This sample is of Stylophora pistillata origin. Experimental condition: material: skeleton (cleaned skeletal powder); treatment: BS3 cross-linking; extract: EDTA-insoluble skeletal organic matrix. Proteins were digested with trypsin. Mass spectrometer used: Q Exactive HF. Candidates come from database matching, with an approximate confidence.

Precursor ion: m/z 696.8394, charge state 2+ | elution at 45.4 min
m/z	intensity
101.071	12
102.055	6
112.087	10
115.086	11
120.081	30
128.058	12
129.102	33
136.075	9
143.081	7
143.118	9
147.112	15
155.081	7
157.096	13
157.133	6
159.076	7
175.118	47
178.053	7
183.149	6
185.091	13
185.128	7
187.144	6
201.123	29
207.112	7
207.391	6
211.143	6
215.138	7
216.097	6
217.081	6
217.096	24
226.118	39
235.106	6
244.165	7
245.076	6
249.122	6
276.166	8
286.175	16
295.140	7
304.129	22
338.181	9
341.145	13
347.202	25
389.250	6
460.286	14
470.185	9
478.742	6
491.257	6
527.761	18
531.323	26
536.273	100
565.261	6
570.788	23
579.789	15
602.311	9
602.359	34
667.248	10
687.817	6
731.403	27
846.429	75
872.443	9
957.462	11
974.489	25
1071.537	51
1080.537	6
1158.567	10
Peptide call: FSSPQDEAAIATR
P(correct): 99%
Share of listed intensity explained: 76%
Bonds covered: 11 of 12
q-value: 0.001
From protein: Collagen alpha-3(VI) chain (COL6A3, A0A2B4RUX8)
Assigned peaks:
immonium Q: 101.071
immonium E: 102.055
immonium R-NH3: 112.087
internal AA-CO: 115.086
immonium F: 120.081
internal AA: 143.081
internal SP-CO: 157.096
internal AI-CO: 157.133
y1: 175.118
internal SP: 185.091
internal AI: 185.128
a2: 207.112
internal DE-CO: 217.081
b2-H2O: 217.096
internal PQ: 226.118
b2: 235.106
internal DE: 245.076
y2: 276.166
internal IAT: 286.175
b3-H2O: 304.129
internal PQD: 341.145
y3: 347.202
y4: 460.286
internal PQDE: 470.185
y9-H2O^2: 478.742
y10-NH3^2: 527.761
y5: 531.323
y10^2: 536.273
y11-H2O^2: 570.788
y11^2: 579.789
y6: 602.359
y7: 731.403
y8: 846.429
y9-NH3: 957.462
y9: 974.489
y10: 1071.537
y11: 1158.567